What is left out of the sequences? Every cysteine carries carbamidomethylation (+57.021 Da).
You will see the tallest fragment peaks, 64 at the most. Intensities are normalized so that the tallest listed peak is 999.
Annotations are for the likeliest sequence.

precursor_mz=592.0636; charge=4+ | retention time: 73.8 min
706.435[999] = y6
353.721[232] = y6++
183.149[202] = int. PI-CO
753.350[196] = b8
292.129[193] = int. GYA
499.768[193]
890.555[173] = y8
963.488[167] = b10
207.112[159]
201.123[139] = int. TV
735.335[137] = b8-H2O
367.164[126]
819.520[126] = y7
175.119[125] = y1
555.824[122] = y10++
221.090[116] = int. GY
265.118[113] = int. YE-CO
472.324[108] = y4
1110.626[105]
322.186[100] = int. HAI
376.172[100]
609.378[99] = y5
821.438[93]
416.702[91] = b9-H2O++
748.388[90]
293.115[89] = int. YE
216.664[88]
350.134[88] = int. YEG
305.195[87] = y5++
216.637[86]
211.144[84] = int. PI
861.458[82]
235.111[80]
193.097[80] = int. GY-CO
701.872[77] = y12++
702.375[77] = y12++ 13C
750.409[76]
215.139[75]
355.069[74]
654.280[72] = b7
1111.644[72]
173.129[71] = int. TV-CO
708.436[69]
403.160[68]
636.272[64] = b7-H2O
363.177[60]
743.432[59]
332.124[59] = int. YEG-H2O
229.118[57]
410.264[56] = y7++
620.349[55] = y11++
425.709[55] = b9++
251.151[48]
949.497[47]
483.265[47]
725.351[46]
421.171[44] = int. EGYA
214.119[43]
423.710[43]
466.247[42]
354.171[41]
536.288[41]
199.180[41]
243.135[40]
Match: GDGVSHTVPIYEGYALPHAILR (prob. 0.99)
Modified residues: none; Observed mass: 2364.225 Da; Cleavage: one end was not made by the enzyme; Residues whose order the peaks leave open: G1-T7, G13-Y14, A19-L21

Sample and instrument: Cleavage enzyme: trypsin. The fragmentation method was HCD, and the measurements were made on Q Exactive HF-X.